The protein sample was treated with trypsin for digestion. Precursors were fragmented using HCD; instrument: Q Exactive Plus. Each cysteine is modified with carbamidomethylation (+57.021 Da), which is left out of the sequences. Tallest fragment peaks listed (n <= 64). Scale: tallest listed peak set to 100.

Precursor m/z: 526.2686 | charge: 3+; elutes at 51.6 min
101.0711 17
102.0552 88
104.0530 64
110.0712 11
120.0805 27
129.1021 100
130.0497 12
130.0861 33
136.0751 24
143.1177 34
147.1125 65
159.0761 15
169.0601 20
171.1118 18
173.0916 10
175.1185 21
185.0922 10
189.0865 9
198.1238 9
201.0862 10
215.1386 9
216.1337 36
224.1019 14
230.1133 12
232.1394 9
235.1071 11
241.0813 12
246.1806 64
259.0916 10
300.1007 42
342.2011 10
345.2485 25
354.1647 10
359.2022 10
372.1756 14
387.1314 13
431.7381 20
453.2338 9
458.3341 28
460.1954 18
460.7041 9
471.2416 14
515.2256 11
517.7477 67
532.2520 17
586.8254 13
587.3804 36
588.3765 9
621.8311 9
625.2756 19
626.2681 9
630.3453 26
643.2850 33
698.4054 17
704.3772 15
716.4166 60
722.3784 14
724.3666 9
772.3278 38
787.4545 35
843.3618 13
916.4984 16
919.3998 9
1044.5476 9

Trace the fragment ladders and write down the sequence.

Neutral precursor mass: 1575.784 Da, from m/z 526.2686 at charge 3+.

The y series goes from the C-terminus, and its starting value is water plus a proton (19.018):
y1 147.1125: +128.0947 = K
y2 246.1806: +99.0681 = V
y3 345.2485: +99.0679 = V
y4 458.3341: +113.0856 = L/I
y5 587.3804: +129.0463 = E
y6 716.4166: +129.0362 = E
y7 787.4545: +71.0379 = A
y8 916.4984: +129.0439 = E
y9 1044.5476: +128.0492 = Q
From the end of the y ladder to the whole peptide (MH+): 532.24 = a gap, left open

Result: [gap 532.24]QEAEELVVK, incomplete where a mass is shown. Read L as L or I.

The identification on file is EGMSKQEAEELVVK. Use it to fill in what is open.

The gap of 532.24 is EGMSK, calculated 532.232.
Peptide mass: 1575.781 Da (calculated).

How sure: 0.99
Peak identities: y1 = 147.1125 | y2 = 246.1806 | y3 = 345.2485 | y4 = 458.3341 | y5 = 587.3804 | y6 = 716.4166 | y7 = 787.4545 | y8 = 916.4984 | y9 = 1044.5476 | y10^2 = 586.8254 | y11^2 = 630.3453 | y13^2 = 724.3666 | y1-H2O = 129.1021 | y1-NH3 = 130.0861 | y6-H2O = 698.4054 | y11-NH3^2 = 621.8311 | b2-H2O = 169.0601 | b3-H2O = 300.1007 | b4-H2O = 387.1314 | b5-H2O = 515.2256 | b6-H2O = 643.2850 | b7-H2O = 772.3278 | b8-H2O = 843.3618 | a1 = 102.0552 | a2 = 159.0761 | EA-CO internal = 173.0916 | SK-H2O internal = 198.1238 | EA internal = 201.0862 | SK internal = 216.1337 | EE-H2O internal = 241.0813 | EE internal = 259.0916 | ELV internal = 342.2011 | EEL-H2O internal = 354.1647 | EEL internal = 372.1756 | EELV internal = 471.2416 | imm(Q) = 101.0711 | imm(M) = 104.0530